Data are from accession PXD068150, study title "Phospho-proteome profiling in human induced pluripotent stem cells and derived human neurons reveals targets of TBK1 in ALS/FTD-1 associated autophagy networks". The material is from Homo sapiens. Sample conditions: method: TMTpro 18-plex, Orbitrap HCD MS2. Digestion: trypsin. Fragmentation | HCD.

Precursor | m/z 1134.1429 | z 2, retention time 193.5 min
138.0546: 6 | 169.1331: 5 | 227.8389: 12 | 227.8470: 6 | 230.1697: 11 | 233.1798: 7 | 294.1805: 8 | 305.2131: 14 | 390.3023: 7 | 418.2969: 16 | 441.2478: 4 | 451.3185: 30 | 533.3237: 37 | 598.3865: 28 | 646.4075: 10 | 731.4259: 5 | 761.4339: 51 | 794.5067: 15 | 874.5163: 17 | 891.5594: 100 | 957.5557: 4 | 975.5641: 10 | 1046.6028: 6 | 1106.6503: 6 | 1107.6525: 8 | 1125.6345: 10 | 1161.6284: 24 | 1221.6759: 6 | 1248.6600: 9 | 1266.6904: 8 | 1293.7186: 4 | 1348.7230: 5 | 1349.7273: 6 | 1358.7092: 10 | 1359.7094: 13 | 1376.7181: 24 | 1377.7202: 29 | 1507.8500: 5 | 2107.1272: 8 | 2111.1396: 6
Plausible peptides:
#1 [+304.2071]-LDLDLTADSQPPVFK[+304.2071] | confident
Modifications: a TMTpro tag on the N-terminus and a TMTpro tag on K15
Chemical formula: C91[13C]14H169N19[15N]4O31
Calculated monoisotopic mass: 2266.2706 Da
Error: +0.3 ppm
Share of listed intensity explained: 86%
Backbone bonds with an ion: 13 of 14
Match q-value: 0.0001
Protein match: Transcription intermediary factor 1-beta (TRIM28, Q13263)
Residues: 493-507
Organism: Homo sapiens
Observed mass: 2266.271 Da
Residues whose order the peaks leave open: P12-V13
Peak assignments: 294.18 int. PPV | 305.21 intact tag | 390.30 a1 | 418.30 b1 | 441.25 int. PPVF | 451.32 y1 | 533.32 b2 | 598.39 y2 | 646.41 b3 | 761.43 b4 | 794.51 y4 | 874.52 b5 | 891.56 y5 | 957.56 b6-18 | 975.56 b6 | 1046.60 b7 | 1106.65 y7 | 1107.65 y7 iso1 | 1125.63 p-17(2+) | 1161.63 b8 | 1221.68 y8 | 1248.66 b9 | 1348.72 a10 | 1349.73 a10 iso1 | 1358.71 b10-18 | 1359.71 b10-18 iso1 | 1376.72 b10 | 1377.72 b10 iso1